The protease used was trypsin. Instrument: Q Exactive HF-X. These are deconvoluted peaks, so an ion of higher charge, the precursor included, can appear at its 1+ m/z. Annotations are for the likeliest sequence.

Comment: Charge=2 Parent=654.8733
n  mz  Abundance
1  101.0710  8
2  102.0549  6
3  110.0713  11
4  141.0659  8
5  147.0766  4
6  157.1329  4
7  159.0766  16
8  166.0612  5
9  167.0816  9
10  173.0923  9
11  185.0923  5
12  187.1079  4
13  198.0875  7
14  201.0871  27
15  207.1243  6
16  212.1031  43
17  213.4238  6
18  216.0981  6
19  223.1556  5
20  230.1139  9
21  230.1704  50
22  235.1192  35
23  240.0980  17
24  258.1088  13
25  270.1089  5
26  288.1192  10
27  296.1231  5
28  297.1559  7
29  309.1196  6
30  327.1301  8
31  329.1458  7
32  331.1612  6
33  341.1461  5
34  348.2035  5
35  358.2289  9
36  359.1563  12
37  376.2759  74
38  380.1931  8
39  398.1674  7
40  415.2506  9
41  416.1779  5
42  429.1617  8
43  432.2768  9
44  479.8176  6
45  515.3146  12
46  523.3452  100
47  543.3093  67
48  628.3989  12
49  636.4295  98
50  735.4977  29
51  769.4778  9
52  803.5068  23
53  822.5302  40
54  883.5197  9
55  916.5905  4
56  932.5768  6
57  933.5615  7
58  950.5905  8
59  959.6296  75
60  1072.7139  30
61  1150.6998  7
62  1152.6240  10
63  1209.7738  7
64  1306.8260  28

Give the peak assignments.
376.28 is y_1 | 523.35 is y_2 | 636.43 is y_3 | 735.50 is y_4 | 822.53 is y_5 | 950.59 is y_6 | 159.08 is b_2 | 230.11 is b_3 | 359.16 is b_4 | 932.58 is y_6-H2O | 933.56 is y_6-NH3 | 141.07 is b_2-H2O | 212.10 is b_3-H2O | 341.15 is b_4-H2O | 331.16 is a_4 | 173.09 is AE-CO internal | 187.11 is SV internal | 198.09 is QS-H2O internal | 201.09 is AE internal | 216.10 is QS internal | 240.10 is EQ-H2O internal | 258.11 is EQ internal | 270.11 is SAE-H2O internal | 288.12 is SAE internal | 329.15 is AEQ internal | 416.18 is SAEQ internal | 101.07 is Q immonium | 102.05 is E immonium | 230.17 is whole tag

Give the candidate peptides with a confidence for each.
ASAEQSVLFK[TMT6plex] (confidence 99%)